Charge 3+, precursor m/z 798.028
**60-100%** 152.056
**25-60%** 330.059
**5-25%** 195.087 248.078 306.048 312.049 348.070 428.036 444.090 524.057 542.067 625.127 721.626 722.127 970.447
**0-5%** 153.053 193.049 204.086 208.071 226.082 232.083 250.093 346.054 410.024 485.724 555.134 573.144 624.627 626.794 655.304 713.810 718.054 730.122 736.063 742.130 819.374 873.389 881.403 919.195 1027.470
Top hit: GHQDPSQATGTTGSSVSC(+57.02)TEEKK [60%]
Measured neutral mass: 2391.062 Da
Explained peaks:
* 195.087 = b2
* 881.403 = y7

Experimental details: Digestion enzyme: trypsin. Fragmentation method: HCD.